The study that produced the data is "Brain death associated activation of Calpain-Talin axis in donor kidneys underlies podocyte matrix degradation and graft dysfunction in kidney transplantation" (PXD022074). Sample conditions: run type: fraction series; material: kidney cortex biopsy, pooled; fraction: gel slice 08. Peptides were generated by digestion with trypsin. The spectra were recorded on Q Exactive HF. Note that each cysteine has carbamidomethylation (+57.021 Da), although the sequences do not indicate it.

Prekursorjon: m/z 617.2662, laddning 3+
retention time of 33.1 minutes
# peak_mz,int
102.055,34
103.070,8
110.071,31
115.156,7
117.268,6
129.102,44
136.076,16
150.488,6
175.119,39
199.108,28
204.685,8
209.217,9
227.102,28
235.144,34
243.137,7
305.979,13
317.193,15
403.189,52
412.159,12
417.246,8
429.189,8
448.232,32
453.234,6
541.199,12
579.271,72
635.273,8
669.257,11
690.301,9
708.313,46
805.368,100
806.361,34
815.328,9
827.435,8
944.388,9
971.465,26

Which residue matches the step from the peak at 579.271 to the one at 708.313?
Observed difference: 129.042. Matching residue: glutamate (E). Residue mass: 129.043.

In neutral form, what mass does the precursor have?
Subtract 1.00728 from the m/z and multiply the result by 3: 1848.777 Da.

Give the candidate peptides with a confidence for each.
QYHEQEETPEMMAAR (0.99)

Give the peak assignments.
805.368 → y7
579.271 → y5
403.189 → y7^2+
708.313 → y6
175.119 → y1
102.055 → immonium E
448.232 → y4
110.071 → immonium H
227.102 → internal PE
199.108 → internal TP
136.076 → immonium Y
317.193 → y3
412.159 → b3-NH3
541.199 → b4-NH3
669.257 → b5-NH3
690.301 → y6-H2O
815.328 → b6
944.388 → b7
429.189 → b3

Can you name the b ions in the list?
b3, b6 and b7.